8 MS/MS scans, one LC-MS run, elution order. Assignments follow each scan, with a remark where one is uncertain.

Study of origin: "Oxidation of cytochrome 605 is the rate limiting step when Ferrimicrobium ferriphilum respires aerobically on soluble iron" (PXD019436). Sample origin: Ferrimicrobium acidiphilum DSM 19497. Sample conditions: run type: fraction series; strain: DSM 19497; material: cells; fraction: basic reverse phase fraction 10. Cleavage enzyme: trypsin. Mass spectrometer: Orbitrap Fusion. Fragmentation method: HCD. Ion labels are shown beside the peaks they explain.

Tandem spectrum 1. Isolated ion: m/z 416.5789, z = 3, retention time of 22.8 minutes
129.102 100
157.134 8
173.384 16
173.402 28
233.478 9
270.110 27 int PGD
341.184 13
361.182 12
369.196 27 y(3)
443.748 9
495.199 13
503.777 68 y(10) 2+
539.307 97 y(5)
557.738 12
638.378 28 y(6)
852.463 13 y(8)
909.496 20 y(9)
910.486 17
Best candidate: LKPGDVVGLGHR, 99%
Bond coverage: 6 of 11; Organism: Ferrimicrobium acidiphilum

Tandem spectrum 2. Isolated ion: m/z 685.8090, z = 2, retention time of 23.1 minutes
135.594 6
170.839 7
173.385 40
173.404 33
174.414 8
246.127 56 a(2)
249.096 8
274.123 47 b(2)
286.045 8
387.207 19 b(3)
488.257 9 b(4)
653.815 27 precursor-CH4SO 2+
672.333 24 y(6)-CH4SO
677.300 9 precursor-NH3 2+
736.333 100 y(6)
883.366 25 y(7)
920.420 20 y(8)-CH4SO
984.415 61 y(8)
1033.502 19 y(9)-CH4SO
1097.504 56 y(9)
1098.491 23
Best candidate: C[+57.0215]ILTM[+15.9949]PETM[+15.9949]SR, 90%
Bond coverage: 4 of 10; Organism: Ferrimicrobium acidiphilum

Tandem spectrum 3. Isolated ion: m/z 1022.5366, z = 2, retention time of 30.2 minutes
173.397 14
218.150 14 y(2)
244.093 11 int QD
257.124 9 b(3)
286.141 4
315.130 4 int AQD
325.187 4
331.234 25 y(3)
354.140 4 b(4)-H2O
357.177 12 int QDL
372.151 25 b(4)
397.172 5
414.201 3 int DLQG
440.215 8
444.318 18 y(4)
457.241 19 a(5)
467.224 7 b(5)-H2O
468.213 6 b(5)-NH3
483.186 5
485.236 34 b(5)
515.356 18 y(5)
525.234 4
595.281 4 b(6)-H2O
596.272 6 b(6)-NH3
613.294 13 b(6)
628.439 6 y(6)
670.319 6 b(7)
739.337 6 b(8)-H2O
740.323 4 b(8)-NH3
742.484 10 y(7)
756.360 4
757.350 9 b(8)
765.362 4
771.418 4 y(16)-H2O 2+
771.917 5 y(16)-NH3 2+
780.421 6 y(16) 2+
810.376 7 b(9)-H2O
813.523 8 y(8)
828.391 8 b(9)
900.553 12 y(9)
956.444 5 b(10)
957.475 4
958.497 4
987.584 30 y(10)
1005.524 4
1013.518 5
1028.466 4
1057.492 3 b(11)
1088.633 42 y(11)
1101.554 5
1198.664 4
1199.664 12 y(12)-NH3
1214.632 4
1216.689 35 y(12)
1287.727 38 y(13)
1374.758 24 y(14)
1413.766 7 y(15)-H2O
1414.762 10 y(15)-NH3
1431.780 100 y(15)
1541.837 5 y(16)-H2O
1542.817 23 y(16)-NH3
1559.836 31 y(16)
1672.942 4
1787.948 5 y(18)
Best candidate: GAQDLQGSAQTSSANLAIIAK, 99%
Bond coverage: 17 of 20; Organism: Ferrimicrobium acidiphilum

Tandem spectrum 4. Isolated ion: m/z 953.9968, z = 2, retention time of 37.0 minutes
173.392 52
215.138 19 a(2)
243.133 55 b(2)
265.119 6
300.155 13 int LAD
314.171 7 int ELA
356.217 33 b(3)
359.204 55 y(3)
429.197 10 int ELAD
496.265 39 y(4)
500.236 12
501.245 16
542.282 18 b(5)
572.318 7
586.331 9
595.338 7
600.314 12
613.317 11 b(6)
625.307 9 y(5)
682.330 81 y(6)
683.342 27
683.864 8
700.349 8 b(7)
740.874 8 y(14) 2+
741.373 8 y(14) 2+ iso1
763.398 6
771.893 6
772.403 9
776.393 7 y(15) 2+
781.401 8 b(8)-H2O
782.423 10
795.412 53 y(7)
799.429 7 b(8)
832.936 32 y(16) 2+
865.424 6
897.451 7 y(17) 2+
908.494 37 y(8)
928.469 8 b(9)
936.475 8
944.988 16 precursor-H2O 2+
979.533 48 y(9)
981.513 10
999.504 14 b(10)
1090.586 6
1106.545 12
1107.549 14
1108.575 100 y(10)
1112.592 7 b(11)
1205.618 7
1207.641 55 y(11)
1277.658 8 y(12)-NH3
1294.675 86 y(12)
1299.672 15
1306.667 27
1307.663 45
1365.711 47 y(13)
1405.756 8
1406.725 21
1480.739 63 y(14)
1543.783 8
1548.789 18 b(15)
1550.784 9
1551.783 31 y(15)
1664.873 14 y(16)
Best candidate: IELADASVEALLGEHPSR, 99%
Bond coverage: 15 of 17; Organism: Ferrimicrobium acidiphilum
Likely interfering peptide: TYVHVTVLEYDSGGPLR [z=2] - 265.119 [b(2)]; 501.245 [b(4)]; 586.331 [y(6)]; 600.314 [b(5)]; 1106.545 [y(10)]; 1205.618 [b(10)]; 1306.667 [y(12)]

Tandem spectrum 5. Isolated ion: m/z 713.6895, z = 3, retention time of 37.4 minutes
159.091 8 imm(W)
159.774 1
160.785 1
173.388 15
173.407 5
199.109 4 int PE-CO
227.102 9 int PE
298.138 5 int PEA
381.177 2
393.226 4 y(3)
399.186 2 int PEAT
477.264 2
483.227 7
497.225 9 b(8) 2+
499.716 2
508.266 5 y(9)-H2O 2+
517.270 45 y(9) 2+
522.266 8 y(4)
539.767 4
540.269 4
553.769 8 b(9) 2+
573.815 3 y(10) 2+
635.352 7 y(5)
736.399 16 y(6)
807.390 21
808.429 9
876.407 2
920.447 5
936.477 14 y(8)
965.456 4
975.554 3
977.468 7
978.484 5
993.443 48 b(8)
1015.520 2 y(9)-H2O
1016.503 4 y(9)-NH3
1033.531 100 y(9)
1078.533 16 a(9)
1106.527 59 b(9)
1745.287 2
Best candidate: AYRETGEWLPEATIEAFR, 90%
Bond coverage: 7 of 17; Organism: Ferrimicrobium acidiphilum

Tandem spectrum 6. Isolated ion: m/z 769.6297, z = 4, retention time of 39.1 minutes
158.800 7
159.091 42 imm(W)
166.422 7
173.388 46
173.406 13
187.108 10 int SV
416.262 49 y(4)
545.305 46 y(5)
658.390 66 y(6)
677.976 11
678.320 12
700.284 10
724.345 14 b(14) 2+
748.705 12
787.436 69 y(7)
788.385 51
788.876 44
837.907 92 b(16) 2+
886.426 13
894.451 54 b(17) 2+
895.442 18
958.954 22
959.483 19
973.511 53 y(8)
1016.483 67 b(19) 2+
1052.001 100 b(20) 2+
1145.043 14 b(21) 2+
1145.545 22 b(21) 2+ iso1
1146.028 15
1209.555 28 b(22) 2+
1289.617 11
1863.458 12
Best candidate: IVATGHSVAC[+57.0215]HNAEQVLEDAWELEGLAR, 90%
Bond coverage: 9 of 27; Organism: Ferrimicrobium acidiphilum

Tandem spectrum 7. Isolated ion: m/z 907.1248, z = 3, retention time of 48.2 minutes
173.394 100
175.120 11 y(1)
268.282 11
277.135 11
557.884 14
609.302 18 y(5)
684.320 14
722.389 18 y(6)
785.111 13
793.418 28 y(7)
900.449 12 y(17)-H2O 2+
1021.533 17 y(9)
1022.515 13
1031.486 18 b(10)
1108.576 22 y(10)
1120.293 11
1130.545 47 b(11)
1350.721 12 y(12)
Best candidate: NGVGQVFAEEVPAAELSDLAITEFGR, 90%
Bond coverage: 9 of 25; Organism: Ferrimicrobium acidiphilum

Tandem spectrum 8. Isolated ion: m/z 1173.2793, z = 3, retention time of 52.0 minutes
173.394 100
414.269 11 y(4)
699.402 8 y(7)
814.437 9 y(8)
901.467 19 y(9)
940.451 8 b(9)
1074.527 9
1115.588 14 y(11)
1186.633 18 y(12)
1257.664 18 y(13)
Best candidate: FVIDGASYSPQVLAGLNWQTIAATLSDPTSPVAK, 60%